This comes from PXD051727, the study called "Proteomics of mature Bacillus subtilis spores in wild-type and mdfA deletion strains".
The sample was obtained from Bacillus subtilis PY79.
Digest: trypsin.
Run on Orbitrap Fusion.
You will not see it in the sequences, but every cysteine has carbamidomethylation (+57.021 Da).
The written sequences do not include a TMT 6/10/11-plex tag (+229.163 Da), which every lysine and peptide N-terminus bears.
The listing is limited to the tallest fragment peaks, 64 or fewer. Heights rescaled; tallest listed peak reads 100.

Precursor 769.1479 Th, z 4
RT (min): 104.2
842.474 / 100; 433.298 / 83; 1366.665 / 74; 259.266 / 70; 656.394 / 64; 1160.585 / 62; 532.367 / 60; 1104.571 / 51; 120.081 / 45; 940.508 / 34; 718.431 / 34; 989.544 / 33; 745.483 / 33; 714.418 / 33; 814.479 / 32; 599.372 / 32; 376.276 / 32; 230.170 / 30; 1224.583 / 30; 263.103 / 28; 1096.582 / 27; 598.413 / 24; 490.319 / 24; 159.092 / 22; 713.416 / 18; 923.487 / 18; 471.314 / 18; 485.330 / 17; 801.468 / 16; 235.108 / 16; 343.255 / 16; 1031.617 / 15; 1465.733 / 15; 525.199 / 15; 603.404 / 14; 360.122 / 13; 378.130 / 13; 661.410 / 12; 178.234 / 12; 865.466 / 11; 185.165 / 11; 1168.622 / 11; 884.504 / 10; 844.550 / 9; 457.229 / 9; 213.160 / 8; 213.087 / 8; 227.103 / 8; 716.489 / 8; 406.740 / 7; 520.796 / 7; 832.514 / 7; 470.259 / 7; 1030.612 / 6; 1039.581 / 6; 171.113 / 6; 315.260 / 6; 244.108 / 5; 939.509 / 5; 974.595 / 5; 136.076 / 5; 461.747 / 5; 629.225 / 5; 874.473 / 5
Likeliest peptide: IQQGWFDFDVIVATPDM[Oxidation]M[Oxidation]GEVGK, probable, 90%
Precursor mass error: +9.2 ppm; Share of listed intensity explained: 68%; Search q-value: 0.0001; From protein: Large ribosomal subunit protein uL1 (rplA, Q06797); Taxon: Bacillus subtilis; Order not fixed by the main ion series: F8-D9, I11-T14, P15-M17
Fragment assignments: 120.081 immonium F; 159.092 immonium W; 171.113 int VA; 185.165 int VI-CO; 213.087 int PD; 213.160 int VI; 230.170 cleaved tag; 235.108 int FD-CO; 244.108 int GW; 263.103 int FD; 315.260 a1; 343.255 b1; 360.122 int PDM[Oxidation]; 376.276 y1; 378.130 int DFD; 433.298 y2; 471.314 b2; 525.199 int FDFD; 532.367 y3; 599.372 b3; 656.394 b4; 661.410 y4; 718.431 y5; 801.468 y6-CH4SO; 814.479 a5; 842.474 b5; 865.466 y6; 989.544 b6; 1104.571 b7; 1160.585 y9-CH4SO; 1224.583 y9; 1366.665 b9; 1465.733 b10